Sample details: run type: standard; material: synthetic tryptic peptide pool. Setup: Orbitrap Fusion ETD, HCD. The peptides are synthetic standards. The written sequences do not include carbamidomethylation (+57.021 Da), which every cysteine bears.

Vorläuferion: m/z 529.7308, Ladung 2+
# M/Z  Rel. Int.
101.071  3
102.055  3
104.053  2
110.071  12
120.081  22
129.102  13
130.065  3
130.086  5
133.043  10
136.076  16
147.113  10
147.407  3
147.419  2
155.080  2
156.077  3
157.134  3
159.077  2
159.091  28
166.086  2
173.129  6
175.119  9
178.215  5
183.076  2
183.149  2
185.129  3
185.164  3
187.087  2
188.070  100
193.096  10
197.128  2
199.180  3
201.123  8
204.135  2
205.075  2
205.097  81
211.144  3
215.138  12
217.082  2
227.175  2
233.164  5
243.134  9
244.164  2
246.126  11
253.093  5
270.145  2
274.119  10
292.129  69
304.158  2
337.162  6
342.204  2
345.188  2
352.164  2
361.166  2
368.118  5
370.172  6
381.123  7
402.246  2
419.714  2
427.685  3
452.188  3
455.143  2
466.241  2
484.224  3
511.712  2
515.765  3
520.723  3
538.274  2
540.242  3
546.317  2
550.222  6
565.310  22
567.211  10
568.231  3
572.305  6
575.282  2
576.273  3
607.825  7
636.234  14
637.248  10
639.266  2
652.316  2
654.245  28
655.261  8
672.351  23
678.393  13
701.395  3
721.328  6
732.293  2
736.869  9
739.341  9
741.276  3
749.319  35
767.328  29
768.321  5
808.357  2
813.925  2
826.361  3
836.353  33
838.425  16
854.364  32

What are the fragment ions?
{"205.097": "y1 +W", "292.129": "y2 +S", "337.162": "b3 +AQH", "452.188": "b4 +D", "567.211": "b5 +D", "654.245": "b6 +S", "767.328": "b7 +L", "854.364": "b8 +S", "427.685": "b8^2+", "187.087": "y1-18", "274.119": "y2-18", "183.076": "b2-17", "636.234": "b6-18", "749.319": "b7-18", "836.353": "b8-18", "739.341": "a7", "826.361": "a8", "520.723": "precursor-18^2+", "173.129": "SL-28 internal", "201.123": "SL internal", "253.093": "HD internal", "368.118": "HDD internal", "101.071": "imm. Q", "110.071": "imm. H", "159.091": "imm. W", "637.248": "b6-18 iso1", "768.321": "b7 iso1"}

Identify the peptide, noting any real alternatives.
AQHDDSLSW
Certainty: 0.99